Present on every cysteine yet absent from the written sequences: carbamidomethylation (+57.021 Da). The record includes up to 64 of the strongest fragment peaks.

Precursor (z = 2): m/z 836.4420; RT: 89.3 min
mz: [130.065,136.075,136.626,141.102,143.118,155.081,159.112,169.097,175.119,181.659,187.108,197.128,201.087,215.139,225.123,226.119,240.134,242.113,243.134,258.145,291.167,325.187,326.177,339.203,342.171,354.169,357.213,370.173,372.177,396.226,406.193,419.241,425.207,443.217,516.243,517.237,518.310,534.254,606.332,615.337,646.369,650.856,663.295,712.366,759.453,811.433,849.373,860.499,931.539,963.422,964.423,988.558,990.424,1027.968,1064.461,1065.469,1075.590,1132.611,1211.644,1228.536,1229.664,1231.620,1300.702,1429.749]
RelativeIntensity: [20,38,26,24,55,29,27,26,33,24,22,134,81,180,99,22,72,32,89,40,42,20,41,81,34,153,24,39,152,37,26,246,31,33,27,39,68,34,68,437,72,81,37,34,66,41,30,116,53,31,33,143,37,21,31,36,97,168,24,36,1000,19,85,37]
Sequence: EIEAPGSGATLQVPFR
Certainty: high
Calculated monoisotopic mass: 1670.8628 Da; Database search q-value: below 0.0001; Stretches of unproven order: E1-I2, P14-F15
Ions assigned:
m/z 141.102: int. AP-CO
m/z 155.081: int. PG
m/z 169.097: int. AP
m/z 175.119: y1+
m/z 197.128: int. VP
m/z 201.087: int. EA
m/z 215.139: a2+
m/z 225.123: b2-H2O+
m/z 226.119: int. APG
m/z 242.113: int. PGS
m/z 243.134: b2+
m/z 325.187: int. QVP
m/z 354.169: b3-H2O+
m/z 370.173: int. PGSGA
m/z 372.177: b3+
m/z 419.241: y3+
m/z 425.207: b4-H2O+
m/z 443.217: b4+
m/z 518.310: y4+
m/z 606.332: y12-H2O++
m/z 615.337: y12++
m/z 646.369: y5+
m/z 650.856: y13++
m/z 759.453: y6+
m/z 860.499: y7+
m/z 931.539: y8+
m/z 988.558: y9+
m/z 1075.590: y10+
m/z 1132.611: y11+
m/z 1211.644: y12-H2O+
m/z 1229.664: y12+
m/z 1300.702: y13+
m/z 1429.749: y14+
Likely co-fragmented peptide: GISVVAPAGGAYSM[Oxidation]YTNWEQDGSK/3 at m/z 835.39, with b3+ 258.145, y3+ 291.167, b4+ 357.213, y4+ 406.193, y5+ 534.254, y6+ 663.295, y7+ 849.373, y8+ 963.422, y9+ 1064.461

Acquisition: The sample originates from Mycobacterium tuberculosis H37Rv. Enzyme: trypsin. The instrument was Orbitrap Eclipse.